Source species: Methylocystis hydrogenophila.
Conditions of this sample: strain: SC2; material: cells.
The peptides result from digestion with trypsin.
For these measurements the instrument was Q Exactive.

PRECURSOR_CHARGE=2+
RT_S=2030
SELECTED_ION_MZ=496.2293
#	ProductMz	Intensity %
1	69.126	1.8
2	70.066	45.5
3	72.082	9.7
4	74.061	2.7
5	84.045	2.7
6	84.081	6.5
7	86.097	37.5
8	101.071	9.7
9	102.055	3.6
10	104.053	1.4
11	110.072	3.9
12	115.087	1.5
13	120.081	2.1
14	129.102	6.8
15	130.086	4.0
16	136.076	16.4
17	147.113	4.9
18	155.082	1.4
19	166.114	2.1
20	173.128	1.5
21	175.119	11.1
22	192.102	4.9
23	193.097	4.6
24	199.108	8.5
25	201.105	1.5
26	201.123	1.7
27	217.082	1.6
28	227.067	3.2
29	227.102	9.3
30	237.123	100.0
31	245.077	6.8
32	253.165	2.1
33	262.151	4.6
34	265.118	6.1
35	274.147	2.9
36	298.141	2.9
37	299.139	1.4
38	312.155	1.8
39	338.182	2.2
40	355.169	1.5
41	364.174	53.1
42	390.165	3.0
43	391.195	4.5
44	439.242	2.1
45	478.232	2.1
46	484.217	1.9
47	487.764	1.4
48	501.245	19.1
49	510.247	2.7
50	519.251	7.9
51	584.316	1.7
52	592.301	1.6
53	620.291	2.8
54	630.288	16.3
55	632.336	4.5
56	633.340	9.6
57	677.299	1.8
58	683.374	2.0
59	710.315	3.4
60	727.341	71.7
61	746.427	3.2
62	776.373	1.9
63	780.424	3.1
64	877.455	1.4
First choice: TYPEYYR
Est. probability: 0.98
PTMs: none
Calculated monoisotopic mass: 990.4447 Da
Matched intensity: 67%
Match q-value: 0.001
Residues the ladder does not order: T1-Y2
Assignments:
- P immonium, 70.066
- a1, 74.061
- E-H2O immonium, 84.045
- E immonium, 102.055
- Y immonium, 136.076
- y1, 175.119
- PE-CO internal, 199.108
- PE internal, 227.102
- a2, 237.123
- b2, 265.118
- y2, 338.182
- y5-H2O^2+, 355.169
- y5^2+, 364.174
- YPE internal, 390.165
- y3-NH3, 484.217
- y3, 501.245
- y4, 630.288
- y5-NH3, 710.315
- y5, 727.341